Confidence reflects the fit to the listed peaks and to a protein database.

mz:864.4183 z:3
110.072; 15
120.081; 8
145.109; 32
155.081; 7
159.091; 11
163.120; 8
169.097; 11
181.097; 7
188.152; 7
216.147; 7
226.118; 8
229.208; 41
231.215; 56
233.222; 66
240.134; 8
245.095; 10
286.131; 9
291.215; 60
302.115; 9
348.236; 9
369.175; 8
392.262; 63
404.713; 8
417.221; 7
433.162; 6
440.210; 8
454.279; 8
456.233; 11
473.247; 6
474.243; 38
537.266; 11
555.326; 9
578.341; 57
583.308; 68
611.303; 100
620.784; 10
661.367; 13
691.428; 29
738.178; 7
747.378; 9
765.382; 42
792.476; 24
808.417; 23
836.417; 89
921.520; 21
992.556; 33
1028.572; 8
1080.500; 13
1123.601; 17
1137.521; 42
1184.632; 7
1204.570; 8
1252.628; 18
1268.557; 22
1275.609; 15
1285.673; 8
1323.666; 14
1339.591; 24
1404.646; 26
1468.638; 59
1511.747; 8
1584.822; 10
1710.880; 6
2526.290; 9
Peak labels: 291.215 is y1 | 392.262 is y2 | 578.341 is y3 | 691.428 is y4 | 792.476 is y5 | 921.520 is y6 | 992.556 is y7 | 1123.601 is y8 | 1252.628 is y9 | 1323.666 is y10 | 1511.747 is y12 | 216.147 is b1 | 417.221 is b3 | 474.243 is b4 | 611.303 is b5 | 765.382 is b7 | 836.417 is b8 | 1080.500 is b10 | 1137.521 is b11 | 1268.557 is b12 | 1339.591 is b13 | 1468.638 is b14 | 456.233 is b4-H2O | 747.378 is b7-H2O | 1204.570 is b12-CH4SO | 1275.609 is b13-CH4SO | 1404.646 is b14-CH4SO | 188.152 is a1 | 583.308 is a5 | 808.417 is a8 | 155.081 is int(PG) | 169.097 is int(AP) | 226.118 is int(PGA) | 245.095 is int(PM(ox)) | 302.115 is int(PM(ox)G) | 110.072 is immonium H | 159.091 is immonium W | 145.109 is intact tag
Match: (itraq4)-ANSGHPGAPM(ox)GMAEMAETLWTK(itraq4)
Confidence: 0.98
Lower-ranked matches: none close
PTMs: an iTRAQ 4-plex tag on the N-terminus, oxidation on M10 and an iTRAQ 4-plex tag on K22; Theoretical neutral mass: 2590.2222 Da; Mass error: +4.2 ppm; Share of listed intensity explained: 75%; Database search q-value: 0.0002

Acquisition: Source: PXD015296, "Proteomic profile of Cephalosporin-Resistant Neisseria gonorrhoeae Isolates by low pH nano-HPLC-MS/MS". Sample: Neisseria gonorrhoeae. Recorded for this sample: material: cells; medium: GC agar; time: 20 h growth; extract: whole-cell lysate, tryptic peptides; itraq channels: reference strain ATCC 49226 (114) and three cephalosporin-resistant clinical isolates (115, 116, 117). The digestion used trypsin. For these measurements the instrument was Q Exactive.